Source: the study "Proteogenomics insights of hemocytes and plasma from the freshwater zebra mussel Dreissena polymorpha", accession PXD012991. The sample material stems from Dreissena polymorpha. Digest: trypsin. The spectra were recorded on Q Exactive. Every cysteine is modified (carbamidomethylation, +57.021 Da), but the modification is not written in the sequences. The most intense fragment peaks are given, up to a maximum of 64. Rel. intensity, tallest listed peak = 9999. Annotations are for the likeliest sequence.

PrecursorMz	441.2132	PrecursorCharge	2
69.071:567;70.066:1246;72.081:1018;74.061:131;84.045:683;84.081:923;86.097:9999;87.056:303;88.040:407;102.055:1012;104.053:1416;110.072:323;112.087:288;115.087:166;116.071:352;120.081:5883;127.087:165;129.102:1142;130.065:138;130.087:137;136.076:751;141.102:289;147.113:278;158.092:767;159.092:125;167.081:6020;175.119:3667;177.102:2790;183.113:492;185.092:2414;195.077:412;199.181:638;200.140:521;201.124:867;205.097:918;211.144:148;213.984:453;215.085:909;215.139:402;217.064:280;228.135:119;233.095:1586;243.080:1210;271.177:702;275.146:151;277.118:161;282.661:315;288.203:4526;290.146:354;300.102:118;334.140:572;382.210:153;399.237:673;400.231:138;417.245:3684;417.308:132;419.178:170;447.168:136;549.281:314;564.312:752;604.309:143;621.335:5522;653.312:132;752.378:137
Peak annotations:
y1 +R	175.119
y2 +I	288.203
y3 +E	417.245
y4 +F	564.312
y4^2+	282.661
y5 +G	621.335
y6 +M	752.378
y1-NH3	158.092
y2-NH3	271.177
y3-H2O	399.237
y5-NH3	604.309
b2-H2O	243.080
b3-H2O	300.102
b4-H2O	447.168
a1	102.055
a2	233.095
internal GF-CO	177.102
internal GF	205.097
internal FE	277.118
internal GFE	334.140
immonium E-H2O	84.045
immonium L/I	86.097
immonium M	104.053
immonium R-NH3	112.087
immonium F	120.081
Suggested sequence: EMGFEIR (firm, 99%)
PTMs: none | Precursor mass error: +0.6 ppm | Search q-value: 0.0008 | From protein: Dedicator of cytokinesis 1 (DPMN_068051, A0A9D3Z0D1) | Residues: 788-794 | Taxon: Dreissena polymorpha | Order not shown by the fragments: none